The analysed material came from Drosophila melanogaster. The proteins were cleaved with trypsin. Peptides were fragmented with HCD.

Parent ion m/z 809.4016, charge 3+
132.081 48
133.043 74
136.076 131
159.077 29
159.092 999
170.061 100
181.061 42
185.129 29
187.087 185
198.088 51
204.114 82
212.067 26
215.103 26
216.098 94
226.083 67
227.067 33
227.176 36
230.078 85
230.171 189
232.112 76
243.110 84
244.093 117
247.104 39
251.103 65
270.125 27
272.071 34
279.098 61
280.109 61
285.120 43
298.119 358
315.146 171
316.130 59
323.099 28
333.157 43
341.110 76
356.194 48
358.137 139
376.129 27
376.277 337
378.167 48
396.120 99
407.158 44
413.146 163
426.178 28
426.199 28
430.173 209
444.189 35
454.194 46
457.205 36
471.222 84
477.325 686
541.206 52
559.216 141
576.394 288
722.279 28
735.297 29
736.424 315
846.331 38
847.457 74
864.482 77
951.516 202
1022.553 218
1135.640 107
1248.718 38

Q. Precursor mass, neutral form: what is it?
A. Subtract 1.00728 from the m/z and multiply the result by 3: 2425.183 Da.

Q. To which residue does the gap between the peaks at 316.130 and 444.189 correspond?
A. The distance between the peaks is 128.059, which fits the residue mass of glutamine (Q), 128.059.

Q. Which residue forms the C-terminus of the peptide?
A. It is lysine (K).

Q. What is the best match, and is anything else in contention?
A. [Acetyl]-SWQDYVDNQLLASQC[Carbamidomethyl]VTK[TMT6plex]
Estimated confidence: firm, 99%
Competing matches: nothing close

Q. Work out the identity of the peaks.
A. y1 +K[TMT6plex] at 376.277, y2 +T at 477.325, y3 +V at 576.394, y4 +C[Carbamidomethyl] at 736.424, y5 +Q at 864.482, y6 +S at 951.516, y7 +A at 1022.553, y8 +L at 1135.640, y9 +L at 1248.718, b2 +[Acetyl]-SW at 316.130, b3 +Q at 444.189, b4 +D at 559.216, b5 +Y at 722.279, y5-NH3 at 847.457, b2-H2O at 298.119, b3-H2O at 426.178, b4-H2O at 541.206, internal AS at 159.077, internal LA at 185.129, internal SQ-H2O at 198.088, internal VD at 215.103, internal SQ at 216.098, internal LL at 227.176, internal DN at 230.078, internal NQ at 243.110, internal QD at 244.093, internal DY-CO at 251.103, internal DY at 279.098, internal WQ at 315.146, internal NQL at 356.194, internal DNQ at 358.137, internal SQC[Carbamidomethyl] at 376.129, internal DYV at 378.167, internal QDY at 407.158, internal WQD at 430.173, internal VDNQ at 457.205, internal DNQL at 471.222, immonium C(cam) at 133.043, immonium Y at 136.076, immonium W at 159.092, intact tag at 230.171

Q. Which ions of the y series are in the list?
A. y1, y2, y3, y4, y5, y6, y7, y8 and y9.

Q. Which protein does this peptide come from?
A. Profilin (chic, P25843), residues 2 to 19.